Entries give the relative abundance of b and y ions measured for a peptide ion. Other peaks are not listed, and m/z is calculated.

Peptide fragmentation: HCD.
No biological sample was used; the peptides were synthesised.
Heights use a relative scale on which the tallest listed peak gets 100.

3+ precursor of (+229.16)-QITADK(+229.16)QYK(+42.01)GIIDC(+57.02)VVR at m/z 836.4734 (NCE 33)
175.119	51	y1
358.229	50	b1
471.313	27	b2
533.286	100	y4
558.345	17	b6²⁺
572.361	12	b3
622.374	26	b7²⁺
643.398	12	b4
648.313	11	y5
703.906	24	b8²⁺
758.425	65	b5
761.397	10	y6
788.959	45	b9²⁺
817.469	36	b10²⁺
874.011	25	b11²⁺
875.498	76	y12²⁺
930.553	5	b12²⁺
931.503	30	y8
968.530	6	y14²⁺
988.067	52	b13²⁺
1019.054	17	y15²⁺
1068.082	6	b14²⁺
1075.596	15	y16²⁺
1101.609	12	y9
1117.616	7	b15²⁺
1167.151	16	b16²⁺

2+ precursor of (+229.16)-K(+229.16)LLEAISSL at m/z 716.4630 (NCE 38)
132.102	4	y1
219.134	9	y2
306.166	3	y3
471.823	62	b4²⁺
507.342	100	b5²⁺
563.884	40	b6²⁺
587.428	4	b1
607.400	26	b7²⁺
650.916	5	b8²⁺
700.512	2	b2
813.596	2	b3
942.639	5	b4
1013.676	7	b5
1126.760	2	b6

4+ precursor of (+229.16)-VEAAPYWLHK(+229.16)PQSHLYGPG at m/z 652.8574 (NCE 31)
173.092	100	y2
230.114	59	y3
393.177	9	y4
458.281	10	b2
529.318	35	b3
551.989	47	b10³⁺
600.355	98	b4
627.026	6	b12³⁺
648.851	24	b9²⁺
656.037	6	b13³⁺
656.864	14	y10²⁺
670.358	12	y15³⁺
701.723	92	b14³⁺
725.394	42	y11²⁺
739.418	41	b15³⁺
781.936	24	y12²⁺
793.772	31	b16³⁺
812.779	33	b17³⁺
827.479	34	b10²⁺
860.472	50	b6
874.975	12	y13²⁺
955.463	22	y9
956.507	16	y14²⁺
1046.551	14	b7
1159.635	16	b8

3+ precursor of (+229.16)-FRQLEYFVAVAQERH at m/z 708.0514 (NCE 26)
156.077	50	y1
656.866	100	b8²⁺
692.385	100	b9²⁺

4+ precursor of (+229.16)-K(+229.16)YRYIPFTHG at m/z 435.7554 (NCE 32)
213.098	44	y2
279.637	6	y5²⁺
294.218	5	b1²⁺
302.869	20	b3³⁺
314.146	8	y3
357.223	13	b4³⁺
375.749	7	b2²⁺
394.918	45	b5³⁺
427.269	100	b6³⁺
453.800	4	b3²⁺
461.214	4	y4
476.292	80	b7³⁺
509.974	64	b8³⁺
535.332	6	b4²⁺
558.267	15	y5
591.874	18	b5²⁺
640.400	6	b6²⁺
713.934	29	b7²⁺

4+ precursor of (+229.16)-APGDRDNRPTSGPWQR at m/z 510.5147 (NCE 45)
175.119	92	y1
293.658	12	y4²⁺
301.207	100	b1
303.178	21	y2
363.708	11	b5²⁺
371.198	2	b8³⁺
398.260	3	b2
400.207	6	y10³⁺
421.222	31	b6²⁺
437.232	4	b10³⁺
455.282	25	b3
464.735	5	y8²⁺
466.243	7	b11³⁺
478.243	18	b7²⁺
485.250	24	b12³⁺
489.257	40	y3
490.583	3	y12³⁺
517.601	11	b13³⁺
542.786	4	y9²⁺
556.294	7	b8²⁺
570.308	52	b4
580.284	7	y15³⁺
586.310	34	y4
599.807	31	y10²⁺
643.331	37	y5
657.321	10	y11²⁺
698.860	2	b11²⁺
727.371	6	b12²⁺
730.363	32	y6
831.411	19	y7
928.464	37	y8
955.479	4	b7

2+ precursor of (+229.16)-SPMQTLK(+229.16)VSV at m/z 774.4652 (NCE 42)
205.118	3	y2
317.202	100	b1
414.255	4	b2
545.295	19	b3
622.875	36	b7²⁺
661.445	31	y4
672.410	7	b8²⁺
673.354	36	b4
715.926	6	b9²⁺
774.402	21	b5
875.576	15	y6
887.486	21	b6
1003.635	7	y7
1134.675	3	y8
1231.728	12	y9